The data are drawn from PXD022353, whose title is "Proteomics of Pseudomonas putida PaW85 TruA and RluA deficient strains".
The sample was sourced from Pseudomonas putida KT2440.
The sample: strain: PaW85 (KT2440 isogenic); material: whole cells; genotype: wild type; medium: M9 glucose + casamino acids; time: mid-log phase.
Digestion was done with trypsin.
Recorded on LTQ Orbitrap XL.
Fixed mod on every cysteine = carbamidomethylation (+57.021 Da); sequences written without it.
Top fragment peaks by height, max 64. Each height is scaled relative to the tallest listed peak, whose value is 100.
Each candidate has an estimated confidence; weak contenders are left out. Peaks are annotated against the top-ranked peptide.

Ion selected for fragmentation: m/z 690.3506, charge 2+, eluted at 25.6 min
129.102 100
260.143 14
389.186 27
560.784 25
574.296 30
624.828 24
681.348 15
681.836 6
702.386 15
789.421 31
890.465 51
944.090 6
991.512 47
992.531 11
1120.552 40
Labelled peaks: 574.296 = y6, 702.386 = y7, 789.421 = y8, 890.465 = y9, 991.512 = y10, 1120.552 = y11, 560.784 = y11^2+, 624.828 = y12^2+, 260.143 = b2, 389.186 = b3, 681.348 = p-H2O^2+, 681.836 = p-NH3^2+
Interpretation: MKETTSKAEAAGR (confidence 0.99)
Precursor mass error: -0.6 ppm; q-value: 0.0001; Observed mass: 1378.687 Da; Stretches of unproven order: A8-R13